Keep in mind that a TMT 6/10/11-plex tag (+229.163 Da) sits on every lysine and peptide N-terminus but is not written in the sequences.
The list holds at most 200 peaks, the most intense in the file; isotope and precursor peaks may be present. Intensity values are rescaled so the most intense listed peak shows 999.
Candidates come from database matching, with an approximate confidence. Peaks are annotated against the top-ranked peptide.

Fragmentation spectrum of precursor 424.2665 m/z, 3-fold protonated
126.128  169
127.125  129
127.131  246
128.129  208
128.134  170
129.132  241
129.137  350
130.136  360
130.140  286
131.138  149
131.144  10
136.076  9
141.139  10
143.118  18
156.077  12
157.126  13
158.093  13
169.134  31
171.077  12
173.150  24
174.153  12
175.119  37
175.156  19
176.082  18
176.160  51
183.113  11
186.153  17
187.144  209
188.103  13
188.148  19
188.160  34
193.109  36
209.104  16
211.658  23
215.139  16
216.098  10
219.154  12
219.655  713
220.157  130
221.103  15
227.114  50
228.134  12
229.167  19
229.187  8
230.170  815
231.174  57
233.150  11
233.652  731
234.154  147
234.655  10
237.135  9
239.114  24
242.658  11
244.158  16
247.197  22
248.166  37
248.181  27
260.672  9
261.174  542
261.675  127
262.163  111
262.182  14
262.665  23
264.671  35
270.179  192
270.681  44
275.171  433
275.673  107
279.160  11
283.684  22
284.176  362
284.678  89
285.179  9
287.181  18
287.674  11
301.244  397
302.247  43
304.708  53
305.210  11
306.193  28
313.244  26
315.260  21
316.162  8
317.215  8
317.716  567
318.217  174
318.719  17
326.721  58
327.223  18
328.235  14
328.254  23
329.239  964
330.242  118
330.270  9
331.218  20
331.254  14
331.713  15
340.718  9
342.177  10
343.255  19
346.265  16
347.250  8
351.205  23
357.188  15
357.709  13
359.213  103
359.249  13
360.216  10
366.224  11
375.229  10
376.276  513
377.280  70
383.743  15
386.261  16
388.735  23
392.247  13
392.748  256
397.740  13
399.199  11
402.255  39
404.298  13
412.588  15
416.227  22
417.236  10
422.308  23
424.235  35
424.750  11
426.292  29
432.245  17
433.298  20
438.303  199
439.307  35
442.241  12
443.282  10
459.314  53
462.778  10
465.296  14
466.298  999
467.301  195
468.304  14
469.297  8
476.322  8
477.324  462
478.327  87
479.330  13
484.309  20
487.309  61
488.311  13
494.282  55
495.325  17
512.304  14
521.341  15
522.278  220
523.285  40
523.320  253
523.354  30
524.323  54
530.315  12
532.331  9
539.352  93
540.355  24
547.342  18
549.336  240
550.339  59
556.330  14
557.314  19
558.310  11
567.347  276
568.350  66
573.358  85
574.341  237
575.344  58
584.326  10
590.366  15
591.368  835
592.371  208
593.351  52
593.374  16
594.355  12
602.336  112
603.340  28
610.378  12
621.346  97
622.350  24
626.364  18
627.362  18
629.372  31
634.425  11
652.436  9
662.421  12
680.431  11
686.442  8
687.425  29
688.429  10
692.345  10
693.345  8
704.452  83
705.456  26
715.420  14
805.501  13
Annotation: 376.28 y1+, 477.32 y2+, 591.37 y3+, 704.45 y4+, 805.50 y5+, 329.24 b1+, 466.30 b2+, 233.65 b2++, 567.35 b3+, 284.18 b3++, 680.43 b4+, 340.72 b4++, 397.74 b5++, 359.25 y1-NH3+, 459.31 y2-H2O+, 573.36 y3-H2O+, 574.34 y3-NH3+, 287.18 y3-H2O++, 287.67 y3-NH3++, 686.44 y4-H2O+, 687.43 y4-NH3+, 462.78 y6-H2O++, 549.34 b3-H2O+, 275.17 b3-H2O++, 662.42 b4-H2O+, 331.71 b4-H2O++, 388.74 b5-H2O++, 301.24 a1+, 438.30 a2+, 539.35 a3+, 652.44 a4+, 187.14 internal TI-CO, 188.10 internal NT-CO, 215.14 internal TI, 216.10 internal NT, 221.10 internal HT-H2O, 228.13 internal IN, 239.11 internal HT, 230.17 whole tag, 126.13 reporter ion, 127.13 reporter ion, 127.13 reporter ion, 128.13 reporter ion, 128.13 reporter ion, 129.13 reporter ion, 129.14 reporter ion, 130.14 reporter ion, 130.14 reporter ion, 131.14 reporter ion, 131.14 reporter ion, 188.15 internal TI-CO M+1, 231.17 whole tag M+1, 234.15 b2++ M+1, 234.66 b2++ M+2, 275.67 b3-H2O++ M+1, 284.68 b3++ M+1, 285.18 b3++ M+2, 302.25 a1+ M+1, 330.24 b1+ M+1, 377.28 y1+ M+1, 439.31 a2+ M+1, 467.30 b2+ M+1, 468.30 b2+ M+2, 478.33 y2+ M+1, 479.33 y2+ M+2, 540.36 a3+ M+1, 550.34 b3-H2O+ M+1, 568.35 b3+ M+1, 575.34 y3-NH3+ M+1, 592.37 y3+ M+1, 593.37 y3+ M+2, 688.43 y4-NH3+ M+1, 705.46 y4+ M+1
Possible peptides:
#1 VHTINTK, probability 99%
PTMs: only the fixed ones; Elemental formula: C51[13C]8H101N13[15N]2O15; Calculated monoisotopic mass: 1269.7811 Da; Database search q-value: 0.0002; Precursor neutral mass: 1269.778 Da; Order not shown by the fragments: none

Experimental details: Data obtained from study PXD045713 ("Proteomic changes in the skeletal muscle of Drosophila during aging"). Organism: Drosophila melanogaster. Recorded for this sample: run type: fraction series; strain: w1118; material: thorax (skeletal muscle), male; mixed conditions: age 1 week and 8 weeks; fraction: 1. Digestion: trypsin. Peptides were fragmented with HCD and the spectra were recorded on Orbitrap Fusion.